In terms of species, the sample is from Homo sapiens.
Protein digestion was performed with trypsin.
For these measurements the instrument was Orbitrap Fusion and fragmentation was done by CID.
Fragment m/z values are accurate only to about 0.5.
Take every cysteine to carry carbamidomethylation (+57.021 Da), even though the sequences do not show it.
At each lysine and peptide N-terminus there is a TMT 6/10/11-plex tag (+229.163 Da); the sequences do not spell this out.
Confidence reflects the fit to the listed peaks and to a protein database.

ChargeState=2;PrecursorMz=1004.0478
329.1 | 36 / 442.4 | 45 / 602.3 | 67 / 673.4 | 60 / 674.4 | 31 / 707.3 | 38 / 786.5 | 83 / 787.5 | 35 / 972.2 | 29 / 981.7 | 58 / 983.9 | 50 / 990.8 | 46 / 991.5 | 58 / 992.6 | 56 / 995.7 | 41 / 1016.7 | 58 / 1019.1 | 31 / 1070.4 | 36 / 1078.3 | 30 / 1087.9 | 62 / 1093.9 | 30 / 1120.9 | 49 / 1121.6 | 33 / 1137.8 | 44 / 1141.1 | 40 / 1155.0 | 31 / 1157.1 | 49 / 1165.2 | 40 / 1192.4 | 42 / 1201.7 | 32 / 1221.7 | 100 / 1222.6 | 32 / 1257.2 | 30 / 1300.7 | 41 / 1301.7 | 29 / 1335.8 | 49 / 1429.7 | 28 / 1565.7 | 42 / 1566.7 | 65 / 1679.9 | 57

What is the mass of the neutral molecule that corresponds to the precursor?
(m/z − 1.00728) × 2 = 2006.081 Da.

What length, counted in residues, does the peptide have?
The peptide has 16 residues.

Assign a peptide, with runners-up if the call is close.
VLCALTEANVQYAAVR
ID confidence: 99%

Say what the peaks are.
1221.7 = y(11); 786.5 = b(5); 602.3 = b(3); 673.4 = b(4); 991.5 = y(9); 1016.7 = b(7); 1120.9 = y(10); 442.4 = b(2); 1565.7 = y(14); 1300.7 = b(10); 707.3 = y(6); 329.1 = b(1); 787.5 = b(5) 13C; 1201.7 = b(9); 1222.6 = y(11) 13C; 674.4 = b(4) 13C; 1301.7 = b(10) 13C

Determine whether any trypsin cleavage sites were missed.
Zero missed sites.